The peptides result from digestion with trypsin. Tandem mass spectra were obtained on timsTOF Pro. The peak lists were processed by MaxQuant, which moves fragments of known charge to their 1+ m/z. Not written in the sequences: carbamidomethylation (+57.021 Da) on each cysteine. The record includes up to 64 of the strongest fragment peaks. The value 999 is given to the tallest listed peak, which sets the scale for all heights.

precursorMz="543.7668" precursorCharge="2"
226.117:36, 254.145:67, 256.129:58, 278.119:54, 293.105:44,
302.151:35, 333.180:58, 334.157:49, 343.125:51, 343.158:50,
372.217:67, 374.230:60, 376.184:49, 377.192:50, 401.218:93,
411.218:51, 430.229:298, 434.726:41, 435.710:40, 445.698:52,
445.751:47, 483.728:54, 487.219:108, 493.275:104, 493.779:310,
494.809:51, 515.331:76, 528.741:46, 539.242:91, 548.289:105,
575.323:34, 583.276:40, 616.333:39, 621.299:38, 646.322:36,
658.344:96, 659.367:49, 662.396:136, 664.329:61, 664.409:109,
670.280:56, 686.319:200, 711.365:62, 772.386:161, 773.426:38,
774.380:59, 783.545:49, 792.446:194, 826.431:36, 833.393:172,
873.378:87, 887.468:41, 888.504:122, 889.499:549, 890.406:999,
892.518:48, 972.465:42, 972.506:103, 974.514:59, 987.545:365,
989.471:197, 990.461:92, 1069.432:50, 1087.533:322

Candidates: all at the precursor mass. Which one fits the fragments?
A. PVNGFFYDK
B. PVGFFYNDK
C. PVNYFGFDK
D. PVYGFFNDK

Best fit: B
b and y ions matched in the spectrum: 3 for A, 10 for B, 4 for C and 4 for D.

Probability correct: 99%
Peak assignments: 254.145 = b3 | 376.184 = y3 | 401.218 = b4 | 445.698 = y7^2 | 539.242 = y4 | 548.289 = b5 | 686.319 = y5 | 833.393 = y6 | 873.378 = y7-NH3 | 890.406 = y7 | 972.465 = y8-NH3 | 989.471 = y8